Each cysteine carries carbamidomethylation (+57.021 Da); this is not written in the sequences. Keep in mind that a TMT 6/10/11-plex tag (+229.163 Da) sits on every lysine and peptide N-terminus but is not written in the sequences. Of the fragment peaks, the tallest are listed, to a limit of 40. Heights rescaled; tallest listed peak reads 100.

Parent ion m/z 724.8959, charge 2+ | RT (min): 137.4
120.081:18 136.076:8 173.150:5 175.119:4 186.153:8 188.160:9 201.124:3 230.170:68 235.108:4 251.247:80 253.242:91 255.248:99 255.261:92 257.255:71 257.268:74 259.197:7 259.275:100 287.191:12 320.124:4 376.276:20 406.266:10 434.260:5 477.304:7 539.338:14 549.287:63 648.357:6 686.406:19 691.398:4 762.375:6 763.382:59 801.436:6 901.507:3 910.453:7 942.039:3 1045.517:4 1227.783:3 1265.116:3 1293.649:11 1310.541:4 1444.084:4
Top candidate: GFDVDFYK
Conf.: high
Other candidates: none close
Mods: only the fixed ones; Elemental formula: C64[13C]8H103N11[15N]2O18; Monoisotopic mass: 1447.7753 Da; Error: +1.3 ppm; Explained intensity: 32%; Backbone bonds with an ion: 7 of 7; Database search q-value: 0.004; Source protein: Vitellogenin (MGAL_10B083961, A0A8B6F3S5); Position in protein: 895-902; Peptide ends: one end was not made by the enzyme; Residues whose order the peaks leave open: none
Fragment annotation: y1 = 376.28; y2 = 539.34; y3 = 686.41; y4 = 801.44; b1 = 287.19; b2 = 434.26; b3 = 549.29; b4 = 648.36; b5 = 763.38; b6 = 910.45; a1 = 259.20; a2 = 406.27; imm F = 120.08; imm Y = 136.08; tag ion = 230.17

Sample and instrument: The sample was taken from Mytilus galloprovincialis. Recorded for this sample: material: oocytes; multiplexed conditions: seawater control, DMSO 1.5 M, ethylene glycol 1.5 M, each cryoprotectant with flash freezing or monitored slow freezing; fraction: 4. Cleavage enzyme: trypsin. The measurements were made on LTQ Orbitrap Elite.